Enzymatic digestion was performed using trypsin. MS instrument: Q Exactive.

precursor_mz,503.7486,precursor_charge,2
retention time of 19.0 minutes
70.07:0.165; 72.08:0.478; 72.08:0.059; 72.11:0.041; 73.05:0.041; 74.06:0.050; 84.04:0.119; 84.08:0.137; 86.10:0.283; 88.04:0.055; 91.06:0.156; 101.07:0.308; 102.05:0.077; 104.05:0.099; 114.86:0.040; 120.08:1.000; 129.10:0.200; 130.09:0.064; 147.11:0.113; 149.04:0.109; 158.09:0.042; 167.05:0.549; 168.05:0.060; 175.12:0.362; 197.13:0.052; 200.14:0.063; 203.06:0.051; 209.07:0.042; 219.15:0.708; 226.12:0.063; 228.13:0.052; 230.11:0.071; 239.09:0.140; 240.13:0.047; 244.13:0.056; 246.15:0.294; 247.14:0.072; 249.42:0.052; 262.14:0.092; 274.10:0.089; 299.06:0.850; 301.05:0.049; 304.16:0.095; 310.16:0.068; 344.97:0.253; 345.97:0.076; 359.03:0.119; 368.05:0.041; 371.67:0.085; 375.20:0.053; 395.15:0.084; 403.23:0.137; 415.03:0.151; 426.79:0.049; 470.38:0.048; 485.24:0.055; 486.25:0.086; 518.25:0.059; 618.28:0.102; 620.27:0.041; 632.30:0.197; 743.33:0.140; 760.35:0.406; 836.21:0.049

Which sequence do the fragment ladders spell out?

The precursor m/z of 503.7486 at charge 2+ translates to a neutral mass of 1005.483 Da.

The y series goes from the C-terminus, and its starting value is water plus a proton (19.018):
y1 175.12: +156.10 = R
y2 304.16: +129.04 = E
y3 403.23: +99.07 = V
y4 518.25: +115.02 = D
y5 632.30: +114.05 = N
y6 760.35: +128.05 = Q
Last y ion to whole peptide (MH+): 246.14 = a gap that fits F + V (order open)

Take a proton (1.007) as the start and read the b series from the N-terminus:
b2 247.14: +246.13 = a gap that fits F + V (order open)
b3 375.20: +128.06 = Q

Sequence with mass gaps: {246.13}QNDVER.

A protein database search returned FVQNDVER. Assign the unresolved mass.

FV weighs 246.137, for the gap of 246.13.
The peptide's calculated mass is 1005.488 Da.

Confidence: 0.99
Ion assignments:
  72.08 imm V
  84.04 imm E-H2O
  88.04 imm D
  101.07 imm Q
  102.05 imm E
  120.08 imm F
  158.09 y_1-NH3+
  175.12 y_1+
  219.15 a_2+
  247.14 b_2+
  304.16 y_2+
  371.67 y_6-H2O++
  375.20 b_3+
  403.23 y_3+
  518.25 y_4+
  632.30 y_5+
  743.33 y_6-NH3+
  760.35 y_6+